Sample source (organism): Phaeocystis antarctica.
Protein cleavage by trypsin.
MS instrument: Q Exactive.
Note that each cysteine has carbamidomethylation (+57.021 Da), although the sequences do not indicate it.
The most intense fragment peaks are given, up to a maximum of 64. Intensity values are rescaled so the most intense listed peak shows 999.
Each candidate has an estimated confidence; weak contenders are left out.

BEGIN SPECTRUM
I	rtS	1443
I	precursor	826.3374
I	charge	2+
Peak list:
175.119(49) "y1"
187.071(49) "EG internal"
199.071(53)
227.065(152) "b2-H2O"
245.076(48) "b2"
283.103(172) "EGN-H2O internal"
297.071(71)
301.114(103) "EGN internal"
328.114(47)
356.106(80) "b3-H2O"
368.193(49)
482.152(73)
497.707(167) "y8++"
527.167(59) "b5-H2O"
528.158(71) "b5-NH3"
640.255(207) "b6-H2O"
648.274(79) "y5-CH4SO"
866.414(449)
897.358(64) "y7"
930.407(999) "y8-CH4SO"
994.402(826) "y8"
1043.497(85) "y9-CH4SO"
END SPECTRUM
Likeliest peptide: EDEGNLPNANM[Oxidation]EM[Oxidation]R
P(correct): 0.90
Also possible: nothing close
Calculated mass: 1650.6614 Da
Matched intensity: 81%
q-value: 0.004
Protein: coproporphyrinogen oxidase (PANT1444_LOCUS7953, A0A7S0EH10)
Location: 84-97
Protein's organism: Phaeocystis antarctica
Stretches of unproven order: E1-D2, E3-L6, N8-M13